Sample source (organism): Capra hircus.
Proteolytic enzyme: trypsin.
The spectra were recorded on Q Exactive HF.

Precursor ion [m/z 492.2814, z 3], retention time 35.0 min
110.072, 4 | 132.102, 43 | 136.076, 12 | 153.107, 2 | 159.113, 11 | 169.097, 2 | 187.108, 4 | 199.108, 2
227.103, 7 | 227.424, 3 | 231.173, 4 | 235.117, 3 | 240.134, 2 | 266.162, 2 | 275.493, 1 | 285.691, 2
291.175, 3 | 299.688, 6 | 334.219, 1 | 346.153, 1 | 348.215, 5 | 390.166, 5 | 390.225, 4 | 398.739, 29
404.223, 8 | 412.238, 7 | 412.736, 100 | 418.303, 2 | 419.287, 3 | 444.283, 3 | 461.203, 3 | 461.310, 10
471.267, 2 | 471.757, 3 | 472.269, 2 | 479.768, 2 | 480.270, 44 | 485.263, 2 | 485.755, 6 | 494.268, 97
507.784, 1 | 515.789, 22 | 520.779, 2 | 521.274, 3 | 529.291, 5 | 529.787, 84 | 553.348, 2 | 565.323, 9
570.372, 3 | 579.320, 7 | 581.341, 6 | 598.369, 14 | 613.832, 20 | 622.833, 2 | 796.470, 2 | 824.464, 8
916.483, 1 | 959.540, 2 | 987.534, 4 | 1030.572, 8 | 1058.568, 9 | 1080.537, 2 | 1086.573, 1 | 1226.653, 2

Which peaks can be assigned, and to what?
110.072 = immonium H; 132.102 = y1+; 136.076 = immonium Y; 159.113 = internal VS-CO; 169.097 = internal VS-H2O; 187.108 = internal VS; 199.108 = internal PE-CO; 227.103 = internal PE; 231.173 = y2+; 235.117 = internal HP; 291.175 = b2-NH3++; 299.688 = b2++; 348.215 = b3++; 390.166 = internal PEY; 404.223 = b4-NH3++; 412.736 = b4++; 461.203 = internal PEYA; 461.310 = b1+; 485.263 = b5-H2O++; 485.755 = b5-NH3++; 494.268 = b5++; 520.779 = b6-H2O++; 521.274 = b6-NH3++; 529.787 = b6++; 570.372 = a2+; 579.320 = b7++; 581.341 = b2-NH3+; 598.369 = b2+; 613.832 = b8-H2O++; 622.833 = b8++; 796.470 = a4+; 824.464 = b4+; 959.540 = a5+; 987.534 = b5+; 1030.572 = a6+; 1058.568 = b6+; 1226.653 = b8-H2O+

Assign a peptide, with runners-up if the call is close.
[+304.2054]-RHPEYAVSVL (0.99)

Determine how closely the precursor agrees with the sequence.
Referenced to the computed m/z of 492.2822, the error is -1.6 ppm.

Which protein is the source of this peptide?
Albumin (Fragments) (ALB, P85295), residues 16 to 25; number of other genes with the same peptide: 2.

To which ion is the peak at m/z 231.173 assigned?
For m/z 231.173, the assignment is y2+: the last 2 residues (VL), charge 1+.

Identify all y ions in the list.
y1 and y2.